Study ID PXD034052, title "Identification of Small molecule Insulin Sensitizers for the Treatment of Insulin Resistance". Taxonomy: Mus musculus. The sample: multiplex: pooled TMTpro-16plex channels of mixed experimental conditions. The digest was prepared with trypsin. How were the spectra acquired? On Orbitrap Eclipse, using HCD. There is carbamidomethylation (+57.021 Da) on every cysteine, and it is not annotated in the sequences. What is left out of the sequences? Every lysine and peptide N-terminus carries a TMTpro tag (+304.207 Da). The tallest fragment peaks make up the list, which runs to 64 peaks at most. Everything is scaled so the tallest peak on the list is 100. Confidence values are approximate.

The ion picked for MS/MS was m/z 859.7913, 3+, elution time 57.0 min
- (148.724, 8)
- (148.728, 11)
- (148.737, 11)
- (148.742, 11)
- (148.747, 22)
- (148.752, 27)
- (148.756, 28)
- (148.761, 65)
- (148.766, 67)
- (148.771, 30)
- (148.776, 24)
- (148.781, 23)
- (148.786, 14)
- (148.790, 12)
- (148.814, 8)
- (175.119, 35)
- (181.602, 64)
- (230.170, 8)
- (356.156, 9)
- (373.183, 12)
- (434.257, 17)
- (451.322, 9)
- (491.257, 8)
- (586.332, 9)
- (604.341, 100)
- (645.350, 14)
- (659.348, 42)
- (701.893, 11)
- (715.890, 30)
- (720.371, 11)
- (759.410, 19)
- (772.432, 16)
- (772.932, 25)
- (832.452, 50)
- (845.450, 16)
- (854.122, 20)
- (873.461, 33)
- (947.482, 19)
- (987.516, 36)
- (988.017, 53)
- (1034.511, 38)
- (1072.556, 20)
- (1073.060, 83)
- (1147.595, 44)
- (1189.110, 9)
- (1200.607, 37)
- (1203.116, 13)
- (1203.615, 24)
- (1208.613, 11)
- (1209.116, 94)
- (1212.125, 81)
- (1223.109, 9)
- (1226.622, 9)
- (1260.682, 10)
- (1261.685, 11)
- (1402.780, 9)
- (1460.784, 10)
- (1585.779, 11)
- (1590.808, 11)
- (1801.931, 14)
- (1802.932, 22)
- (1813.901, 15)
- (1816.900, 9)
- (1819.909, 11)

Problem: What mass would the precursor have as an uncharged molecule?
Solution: By the relation M = (m/z − 1.00728) × 3, M is 2576.352 Da.

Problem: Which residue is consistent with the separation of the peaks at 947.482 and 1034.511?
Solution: With a residue mass of 87.032, serine (S) matches the gap of 87.029.

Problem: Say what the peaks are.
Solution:
* 175.119 = y1 +R
* 491.257 = y4 +TSQ
* 604.341 = y5 +L
* 832.452 = y7 +LD
* 947.482 = y8 +D
* 1034.511 = y9 +S
* 1147.595 = y10 +L
* 1260.682 = y11 +I
* 1801.931 = y17
* 1072.556 = y19^2+ +WR
* 434.257 = b1 +E
* 659.348 = b9^2+
* 715.890 = b10^2+ +I
* 772.432 = b11^2+ +L
* 873.461 = b13^2+ +SD
* 987.516 = b15^2+ +LD
* 373.183 = y3-NH3
* 586.332 = y5-H2O
* 759.410 = b3-NH3
* 854.122 = precursor-NH3^3+
* 772.932 = b11^2+ 13C
* 988.017 = b15^2+ 13C
* 1261.685 = y11 13C
* 1802.932 = y17 13C

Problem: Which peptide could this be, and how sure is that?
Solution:
  EWRPGSTAQILSDLDLTSQR | 99%

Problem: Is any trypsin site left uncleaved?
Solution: No.

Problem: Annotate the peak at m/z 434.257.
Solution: m/z 434.257 corresponds to b1, i.e. the first residue (E), charge 1+.